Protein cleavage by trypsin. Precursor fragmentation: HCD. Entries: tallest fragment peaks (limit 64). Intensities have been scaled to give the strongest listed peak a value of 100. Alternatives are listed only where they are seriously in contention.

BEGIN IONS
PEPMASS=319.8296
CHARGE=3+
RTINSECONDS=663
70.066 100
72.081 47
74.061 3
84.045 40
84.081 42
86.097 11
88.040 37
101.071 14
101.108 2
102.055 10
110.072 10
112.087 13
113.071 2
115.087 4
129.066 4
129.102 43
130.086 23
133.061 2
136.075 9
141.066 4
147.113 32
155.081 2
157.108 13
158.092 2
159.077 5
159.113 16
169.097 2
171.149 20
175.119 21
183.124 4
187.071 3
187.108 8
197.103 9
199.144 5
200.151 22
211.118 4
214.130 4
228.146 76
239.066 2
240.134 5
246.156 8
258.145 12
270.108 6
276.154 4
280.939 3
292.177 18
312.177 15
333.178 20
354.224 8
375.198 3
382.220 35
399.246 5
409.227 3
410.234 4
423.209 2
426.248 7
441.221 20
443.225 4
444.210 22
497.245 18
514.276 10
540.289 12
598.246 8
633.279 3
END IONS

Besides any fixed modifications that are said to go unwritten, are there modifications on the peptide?
No modifications to list.

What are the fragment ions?
70.07 = P immonium | 74.06 = y1++ | 84.05 = E-H2O immonium | 84.08 = K-NH3 immonium | 88.04 = D immonium | 101.07 = Q immonium | 101.11 = K immonium | 102.06 = E immonium | 112.09 = R-NH3 immonium | 129.10 = y1-H2O+ | 130.09 = y1-NH3+ | 147.11 = y1+ | 155.08 = int PG | 159.08 = int GE-CO | 169.10 = int AP | 187.07 = int GE | 200.15 = a2+ | 211.12 = b2-NH3+ | 228.15 = b2+ | 258.15 = y2-H2O+ | 270.11 = int PGD | 276.15 = y2+ | 333.18 = y3+ | 354.22 = a4+ | 382.22 = b4+ | 443.23 = y4-H2O+ | 444.21 = y4-NH3+ | 497.25 = b5+ | 633.28 = y6+

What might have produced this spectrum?
RAPGDQGEK
Certainty: near certain

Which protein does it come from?
Cell surface glycoprotein MUC18 (MCAM, P43121), residues 632 to 640.